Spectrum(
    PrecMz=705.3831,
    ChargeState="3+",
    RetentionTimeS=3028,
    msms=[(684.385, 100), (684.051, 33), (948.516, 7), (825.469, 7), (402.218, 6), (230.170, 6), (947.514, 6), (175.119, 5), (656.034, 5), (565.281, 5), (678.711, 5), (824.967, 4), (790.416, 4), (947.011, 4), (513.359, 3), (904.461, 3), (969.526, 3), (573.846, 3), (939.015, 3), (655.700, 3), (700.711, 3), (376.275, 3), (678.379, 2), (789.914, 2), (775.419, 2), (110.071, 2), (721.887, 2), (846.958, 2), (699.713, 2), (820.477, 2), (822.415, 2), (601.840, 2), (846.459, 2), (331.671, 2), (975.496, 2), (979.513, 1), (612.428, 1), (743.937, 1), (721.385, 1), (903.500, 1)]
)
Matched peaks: imm(H) at 110.071, y1+ at 175.119, intact tag at 230.170, b2+ at 402.218, b3+ at 565.281, prec-CH4SO+++ at 684.051, prec-NH3+++ at 699.713, b5+ at 775.419, y7-CH4SO+ at 820.477, b6+ at 904.461, b7+ at 975.496
Candidates, best first:
1. (+229.16)-GDYPLEAVRM(+15.99)QHLIAR [strong, 90%]
PTMs: a TMT 6/10/11-plex tag on the N-terminus and oxidation on M10
Monoisotopic mass: 2113.1305 Da
Mass error: -1.4 ppm
Backbone bonds with an ion: 6 of 15
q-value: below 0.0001
Order not shown by the fragments: G1-D2, P4-L5, V8-A15

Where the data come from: The sample was sourced from Mus musculus. The study asks how the natural compound Corylin delays aging in mice, using proteome, phosphoproteome and lysine acetylome profiling of quadriceps, kidney and liver from male and female mice. Young, aged, and aged Corylin-treated mice are compared, with samples multiplexed by TMT 10-plex labeling alongside a pooled reference channel. These runs are the phosphoproteome part. Conditions of this sample: strain: C57BL/6J; material: quadriceps muscle; extract: TiO2 phosphopeptide enrichment (acetyl-lysine flow-through); sex: female; mixed groups: young, aged, aged + Corylin, pooled reference. The proteins underwent trypsin digestion. Measurements were performed with Orbitrap Fusion Lumos as the instrument.